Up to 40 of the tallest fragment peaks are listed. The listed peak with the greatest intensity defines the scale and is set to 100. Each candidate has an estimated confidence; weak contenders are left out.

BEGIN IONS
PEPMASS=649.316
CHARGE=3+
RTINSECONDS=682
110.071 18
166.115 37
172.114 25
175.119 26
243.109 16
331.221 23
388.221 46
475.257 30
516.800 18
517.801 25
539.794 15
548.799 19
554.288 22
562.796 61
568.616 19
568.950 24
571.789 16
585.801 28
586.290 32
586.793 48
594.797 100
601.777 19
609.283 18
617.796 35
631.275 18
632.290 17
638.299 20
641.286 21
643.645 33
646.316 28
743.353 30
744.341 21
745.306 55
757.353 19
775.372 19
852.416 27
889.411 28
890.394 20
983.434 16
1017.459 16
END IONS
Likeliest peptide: NQHQTKNLNQDQQHGR, probability 60%
Precursor neutral mass: 1944.926 Da
Annotated peaks:
- b10-H2O++, 594.797
- parent-NH3+++, 643.645
- y14++, 852.416
- y1+, 175.119
- y14+++ isotope, 568.950
- y13-NH3++, 775.372
- y14+++, 568.616
- b5+, 609.283
- H immonium, 110.071
- b2+, 243.109

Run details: In terms of species, the sample is from Homo sapiens. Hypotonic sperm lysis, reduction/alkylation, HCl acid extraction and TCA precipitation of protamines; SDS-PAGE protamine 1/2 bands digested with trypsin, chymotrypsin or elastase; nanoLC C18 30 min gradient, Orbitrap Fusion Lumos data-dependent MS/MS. The sample: material: sperm; extract: acid-extracted protamines, gel bands of protamine 1 and 2. The sample was digested using trypsin. Tandem mass spectra were obtained on Orbitrap Fusion Lumos.